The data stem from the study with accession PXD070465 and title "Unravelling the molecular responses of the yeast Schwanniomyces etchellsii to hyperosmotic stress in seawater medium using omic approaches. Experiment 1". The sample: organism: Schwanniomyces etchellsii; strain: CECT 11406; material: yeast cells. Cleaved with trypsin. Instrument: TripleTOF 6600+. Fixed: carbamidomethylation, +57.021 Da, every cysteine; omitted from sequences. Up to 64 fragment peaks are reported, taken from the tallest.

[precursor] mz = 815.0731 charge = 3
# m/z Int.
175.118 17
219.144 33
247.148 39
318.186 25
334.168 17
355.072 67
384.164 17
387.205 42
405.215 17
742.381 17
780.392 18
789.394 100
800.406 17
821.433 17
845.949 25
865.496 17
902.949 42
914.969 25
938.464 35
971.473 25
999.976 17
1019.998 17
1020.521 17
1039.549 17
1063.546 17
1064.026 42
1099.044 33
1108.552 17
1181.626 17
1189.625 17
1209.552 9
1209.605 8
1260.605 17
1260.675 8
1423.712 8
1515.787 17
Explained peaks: {"y1 +R": 175.12, "y9": 971.47, "y11 +TH": 1209.55, "y13 +TI": 1423.71, "y15²⁺ +PG": 789.39, "y16²⁺ +L": 845.95, "y17²⁺ +N": 902.95, "y18²⁺ +A": 938.46, "y19²⁺ +Y": 1020.00, "y21²⁺ +AS": 1099.04, "b2 +VF": 247.15, "b3 +A": 318.19, "b4 +S": 405.22, "b10": 1020.52, "y15-H2O²⁺": 780.39, "b4-H2O": 387.21}
Ranking:
#1 VFASYANLPGTITHGMYSSASIR: confident
PTMs: none
Formula: C109H167N29O33S
Explained intensity: 53%
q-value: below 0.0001
Observed mass: 2442.197 Da
Order taken from the database: V1-F2, P9-G10, T11-I12, T13-H14, G15-I22